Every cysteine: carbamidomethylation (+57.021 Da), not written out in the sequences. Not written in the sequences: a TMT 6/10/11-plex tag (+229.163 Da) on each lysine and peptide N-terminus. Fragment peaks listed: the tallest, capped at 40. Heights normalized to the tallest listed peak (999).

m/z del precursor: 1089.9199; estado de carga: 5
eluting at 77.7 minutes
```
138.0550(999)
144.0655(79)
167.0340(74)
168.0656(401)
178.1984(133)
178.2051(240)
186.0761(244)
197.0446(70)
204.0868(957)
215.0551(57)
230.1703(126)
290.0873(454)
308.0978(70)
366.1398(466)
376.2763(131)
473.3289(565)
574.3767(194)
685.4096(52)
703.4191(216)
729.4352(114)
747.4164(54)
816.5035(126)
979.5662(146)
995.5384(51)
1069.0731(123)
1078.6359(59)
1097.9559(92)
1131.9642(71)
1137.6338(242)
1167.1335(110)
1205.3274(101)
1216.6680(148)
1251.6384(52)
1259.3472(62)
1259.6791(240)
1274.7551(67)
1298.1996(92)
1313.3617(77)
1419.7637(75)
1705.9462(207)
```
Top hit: VVSVDISFRPLN(+2236.76)ETFPVVYIETPK isolated at M+1
Match probability: 0.90
PTMs: an N-glycan of composition HexNAc4Hex5NeuGc2 on N12 | Chemical formula: C229[13C]8H377N37[15N]2O104 | Calculated monoisotopic mass: 5443.5620 Da | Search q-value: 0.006 | Protein: Pregnancy zone protein (Pzp, Q61838) | Residues: 146-169 | Precursor neutral mass: 5444.563 Da (M+1 peak)
Ions assigned: oxonium HexNAc fragment = 138.0550; oxonium HexNAc fragment = 144.0655; oxonium HexNAc-2H2O = 168.0656; oxonium HexNAc-H2O = 186.0761; oxonium HexNAc = 204.0868; whole tag = 230.1703; oxonium NeuGc-H2O = 290.0873; oxonium NeuGc = 308.0978; oxonium HexHexNAc = 366.1398; y1 = 376.2763; y2 = 473.3289; y3 = 574.3767; y4-H2O = 685.4096; y4 = 703.4191; b5 = 729.4352; y5 = 816.5035; y6 = 979.5662; y7 = 1078.6359; Y1+++ = 1137.6338; Y2+++ = 1205.3274; Y3+++ = 1259.3472; Y3+++ isotope = 1259.6791; y9 = 1274.7551; Y4+++ = 1313.3617; Y1++ = 1705.9462

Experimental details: Derived from Mus musculus. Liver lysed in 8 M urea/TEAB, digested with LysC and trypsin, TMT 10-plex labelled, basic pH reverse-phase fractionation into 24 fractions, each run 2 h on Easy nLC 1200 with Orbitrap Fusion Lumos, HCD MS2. Experimental condition: run type: fraction series; material: liver; genotype: Hlcs floxed; time: 24 h fasted; tmt mix: eGFP-injected control and iCre-injected Hlcs liver knockout; fraction: 10. Proteins were subjected to digestion with trypsin. Instrument: Orbitrap Fusion Lumos, HCD.